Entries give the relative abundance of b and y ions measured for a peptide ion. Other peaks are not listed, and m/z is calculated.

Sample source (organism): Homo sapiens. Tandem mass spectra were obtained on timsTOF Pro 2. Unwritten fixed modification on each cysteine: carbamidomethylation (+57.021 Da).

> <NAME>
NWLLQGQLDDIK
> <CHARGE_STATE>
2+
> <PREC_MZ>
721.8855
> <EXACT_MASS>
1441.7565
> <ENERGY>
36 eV
#m/z 相対強度 帰属
260.197 25 y2
301.130 60 b2
375.224 10 y3
414.214 100 b3
490.251 17 y4
527.298 56 b4
603.335 21 y5
655.356 15 b5
712.378 9 b6
731.393 21 y6
788.415 84 y7
840.436 11 b7
916.473 65 y8
953.520 28 b8
1029.557 92 y9
1068.547 10 b9
1142.642 81 y10
1183.574 10 b10
1328.721 18 y11

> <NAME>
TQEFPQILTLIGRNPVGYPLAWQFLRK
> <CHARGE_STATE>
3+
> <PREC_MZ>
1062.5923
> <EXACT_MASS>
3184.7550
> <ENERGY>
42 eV
#m/z 相対強度 帰属
359.156 100 b3
506.225 72 b4
787.946 47 y13^2
806.446 79 b14^2
951.529 55 y16^2
1064.613 91 y18^2
1119.618 15 b20^2
1158.678 55 y9
1284.720 46 b11
1340.776 41 y23^2
1478.832 45 y25^2

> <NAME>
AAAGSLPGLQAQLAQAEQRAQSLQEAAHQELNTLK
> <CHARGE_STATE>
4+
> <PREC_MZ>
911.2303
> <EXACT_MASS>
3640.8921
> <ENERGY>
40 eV
#m/z 相対強度 帰属
271.140 51 b4
358.172 38 b5
471.256 100 b6
562.807 34 y10^2
588.372 74 y5
717.414 54 y6
738.414 49 b9
791.415 6 y14^2
967.016 53 b20^2
1053.569 70 y9
1124.606 69 y10
1131.104 18 b23^2
1178.653 31 b13

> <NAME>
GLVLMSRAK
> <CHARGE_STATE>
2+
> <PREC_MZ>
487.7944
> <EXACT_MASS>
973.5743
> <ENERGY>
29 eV
#m/z 相対強度 帰属
270.181 35 b3
374.251 19 y3
383.265 30 b4
461.283 33 y4
592.324 71 y5
705.408 100 y6
757.439 19 b7
804.476 34 y7

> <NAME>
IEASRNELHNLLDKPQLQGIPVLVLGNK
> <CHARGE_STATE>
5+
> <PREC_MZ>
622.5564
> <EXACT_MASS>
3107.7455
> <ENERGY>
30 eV
#m/z 相対強度 帰属
243.134 37 b2
318.177 53 y3
420.271 72 y8^2
431.261 54 y4
525.770 34 b9^2
530.330 84 y5
557.304 74 b5
582.791 31 b10^2
639.333 57 b11^2
643.414 100 y6
695.875 61 b12^2
742.482 35 y7
753.389 58 b13^2
817.436 31 b14^2
839.535 98 y8
865.963 42 b15^2
913.474 29 b8
929.992 61 b16^2
1079.074 31 b19^2
1135.616 43 b20^2
1233.677 53 b22^2
1277.660 24 b11

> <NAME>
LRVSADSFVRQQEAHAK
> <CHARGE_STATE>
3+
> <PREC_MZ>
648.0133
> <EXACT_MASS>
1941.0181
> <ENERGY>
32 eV
#m/z 相対強度 帰属
218.150 67 y2
426.246 73 y4
630.346 58 b11^2
642.357 73 b6
650.841 100 y11^2
683.347 60 y6
758.897 89 b13^2
787.390 41 y14^2
794.416 74 b14^2
811.406 68 y7
836.924 74 y15^2
862.945 7 b15^2
898.464 77 b16^2
1131.627 67 b10

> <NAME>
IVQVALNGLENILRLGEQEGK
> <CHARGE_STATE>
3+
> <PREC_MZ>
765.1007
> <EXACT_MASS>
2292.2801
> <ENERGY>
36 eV
#m/z 相対強度 帰属
213.160 56 b2
333.177 41 y3
341.218 55 b3
440.287 54 b4
458.746 41 y8^2
511.324 20 b5
515.288 61 y9^2
590.278 35 y5
624.408 32 b6
628.852 45 y11^2
647.299 10 y6
693.373 42 y12^2
749.915 30 y13^2
760.384 12 y7
778.426 32 y14^2
795.472 22 b8
835.447 51 y15^2
891.989 54 y16^2
916.485 31 y8
927.508 79 y17^2
977.042 43 y18^2
1029.569 23 y9
1037.599 38 b10
1041.071 100 y19^2
1090.605 46 y20^2
1555.844 24 y14

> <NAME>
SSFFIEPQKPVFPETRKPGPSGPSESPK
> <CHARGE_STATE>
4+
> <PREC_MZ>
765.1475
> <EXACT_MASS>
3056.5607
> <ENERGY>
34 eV
#m/z 相対強度 帰属
322.140 82 b3
331.198 21 y3
443.219 100 y9^2
469.208 82 b4
630.835 59 b11^2
701.346 58 y7
711.335 68 b6
752.895 70 b13^2
825.926 63 y16^2
899.460 91 y17^2
936.446 40 b8
997.521 65 y19^2
1064.541 45 b9
1125.598 20 y21^2
1174.124 68 y22^2
1260.662 58 b11
1407.708 28 b26^2

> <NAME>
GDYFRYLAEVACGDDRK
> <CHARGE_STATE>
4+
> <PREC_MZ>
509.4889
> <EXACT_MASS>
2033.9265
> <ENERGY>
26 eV
#m/z 相対強度 帰属
411.182 63 y7^2
533.268 66 y4
560.756 67 y10^2
590.289 69 y5
639.289 100 b5
750.320 73 y6
821.357 79 y7
1115.516 49 b9

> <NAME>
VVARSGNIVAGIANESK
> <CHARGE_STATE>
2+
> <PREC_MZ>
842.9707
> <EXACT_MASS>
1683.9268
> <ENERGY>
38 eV
#m/z 相対強度 帰属
426.282 100 b4
513.314 50 b5
548.267 67 y5
570.336 39 b6
789.410 9 y8
888.479 47 y9
896.531 46 b9
1024.590 36 b11
1137.674 61 b12
1322.754 16 b14
1451.797 57 b15
1486.797 26 y15

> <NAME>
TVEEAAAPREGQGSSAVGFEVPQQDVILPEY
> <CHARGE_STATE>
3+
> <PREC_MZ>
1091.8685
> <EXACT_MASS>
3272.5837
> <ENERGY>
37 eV
#m/z 相対強度 帰属
311.124 37 y2
408.177 100 y3
521.261 53 y4
601.283 14 b6
634.345 30 y5
672.320 7 b7
733.413 23 y6
771.363 27 b16^2
820.897 34 b17^2
848.440 16 y7
922.942 15 b19^2
976.499 21 y8
987.464 29 b20^2
1036.998 28 b21^2
1054.516 18 b10
1201.610 43 y10
1213.583 35 b24^2
1239.596 14 b12
1271.096 13 b25^2
1300.678 24 y11
1301.643 20 y24^2
1377.172 17 b27^2
1433.714 31 b28^2
1472.720 9 y28^2
1537.241 24 y29^2
1541.719 20 b16
1546.762 15 b30^2
1576.789 14 y13

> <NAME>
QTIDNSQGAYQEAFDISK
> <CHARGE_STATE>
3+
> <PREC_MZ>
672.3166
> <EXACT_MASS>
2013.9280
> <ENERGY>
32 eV
#m/z 相対強度 帰属
230.114 66 b2
234.145 58 y2
343.198 36 b3
347.229 57 y3
458.225 88 b4
462.256 76 y4
550.767 77 y9^2
572.267 68 b5
609.324 54 y5
659.299 52 b6
680.361 96 y6
722.341 60 y13^2
779.363 88 y14^2
787.358 53 b7
809.404 100 y7
844.380 35 b8
915.417 57 b9
937.463 65 y8
1078.480 38 b10
1100.526 37 y9
1171.563 45 y10
1206.539 43 b11
1228.584 62 y11

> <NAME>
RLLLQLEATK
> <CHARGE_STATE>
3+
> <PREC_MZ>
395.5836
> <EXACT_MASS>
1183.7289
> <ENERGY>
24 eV
#m/z 相対強度 帰属
270.192 89 b2
319.198 71 y3
383.277 94 b3
448.240 49 y4
496.361 63 b4
561.324 46 y5
624.419 58 b5
689.383 100 y6